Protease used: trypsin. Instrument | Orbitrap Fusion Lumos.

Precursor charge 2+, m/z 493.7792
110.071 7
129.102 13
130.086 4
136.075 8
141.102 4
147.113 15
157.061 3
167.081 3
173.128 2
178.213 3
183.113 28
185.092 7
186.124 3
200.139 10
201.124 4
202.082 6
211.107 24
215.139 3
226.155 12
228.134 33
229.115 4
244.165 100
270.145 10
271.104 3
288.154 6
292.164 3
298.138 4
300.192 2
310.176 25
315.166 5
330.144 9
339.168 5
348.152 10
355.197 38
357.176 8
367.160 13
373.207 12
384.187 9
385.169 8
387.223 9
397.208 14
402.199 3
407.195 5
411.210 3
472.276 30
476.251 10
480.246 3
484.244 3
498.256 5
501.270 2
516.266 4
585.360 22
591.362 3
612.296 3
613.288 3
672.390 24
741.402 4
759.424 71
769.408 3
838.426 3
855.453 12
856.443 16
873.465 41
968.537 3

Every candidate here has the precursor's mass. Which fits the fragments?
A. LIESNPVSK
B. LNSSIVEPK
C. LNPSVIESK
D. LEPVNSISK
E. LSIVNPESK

B; LNSSIVEPK.

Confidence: 0.99
Fragment assignments: y1-H2O (129.102); y1-NH3 (130.086); y1 (147.113); internal SI-CO (173.128); internal SI-H2O (183.113); a2 (200.139); internal SI (201.124); internal NS (202.082); b2-NH3 (211.107); y2-H2O (226.155); b2 (228.134); y2 (244.165); internal SSI-H2O (270.145); internal SSI (288.154); b3-NH3 (298.138); internal SIV (300.192); b3 (315.166); y3-H2O (355.197); y3 (373.207); b4-H2O (384.187); b4-NH3 (385.169); internal SSIV (387.223); b4 (402.199); y4 (472.276); b5-NH3 (498.256); y5 (585.360); y6 (672.390); y7 (759.424); y8-H2O (855.453); y8-NH3 (856.443); y8 (873.465)